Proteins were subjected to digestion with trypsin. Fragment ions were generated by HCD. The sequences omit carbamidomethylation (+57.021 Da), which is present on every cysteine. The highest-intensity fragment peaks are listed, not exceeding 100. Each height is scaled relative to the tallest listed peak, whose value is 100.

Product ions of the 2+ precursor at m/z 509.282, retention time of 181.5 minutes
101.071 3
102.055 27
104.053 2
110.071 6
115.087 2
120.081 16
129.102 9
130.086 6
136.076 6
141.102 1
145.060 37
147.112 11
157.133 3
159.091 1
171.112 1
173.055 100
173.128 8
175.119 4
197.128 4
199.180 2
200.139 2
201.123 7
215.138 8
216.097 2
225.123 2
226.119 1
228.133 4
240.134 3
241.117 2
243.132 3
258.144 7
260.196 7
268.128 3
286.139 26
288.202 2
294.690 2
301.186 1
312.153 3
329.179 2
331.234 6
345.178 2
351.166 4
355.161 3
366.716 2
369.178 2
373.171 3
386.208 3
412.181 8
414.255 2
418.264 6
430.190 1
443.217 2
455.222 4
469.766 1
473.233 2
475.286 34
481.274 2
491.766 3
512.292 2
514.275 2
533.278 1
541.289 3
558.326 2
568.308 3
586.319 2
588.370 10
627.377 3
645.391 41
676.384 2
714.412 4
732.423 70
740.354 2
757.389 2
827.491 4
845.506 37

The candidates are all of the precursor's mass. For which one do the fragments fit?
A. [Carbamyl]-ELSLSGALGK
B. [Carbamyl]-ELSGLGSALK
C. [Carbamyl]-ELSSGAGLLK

Choice B ([Carbamyl]-ELSGLGSALK). Ion matches (b and y): 8 for A, 15 for B and 9 for C.

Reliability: 0.99
Marked peaks: 173.055 [b1], 732.423 [y8], 645.391 [y7], 845.506 [y9], 145.060 [a1], 475.286 [y5], 102.055 [Imm-E], 286.139 [b2], 147.112 [y1], 588.370 [y6], 129.102 [y1-H2O], 173.128 [LS-CO internal], 412.181 [b4-H2O], 201.123 [LS internal], 258.144 [a2], 260.196 [y2], 418.264 [y4], 130.086 [y1-NH3], 331.234 [y3], 714.412 [y8-H2O], 228.133 [GLG internal], 827.491 [y9-H2O], 627.377 [y7-H2O], 355.161 [b3-H2O], 268.128 [b2-H2O], 373.171 [b3], 740.354 [b8-H2O], 366.716 [y8²⁺], 345.178 [a3], 216.097 [GSA internal], 414.255 [y9-H2O²⁺], 294.690 [y6²⁺], 329.179 [LGSA internal], 171.112 [GL internal], 430.190 [b4]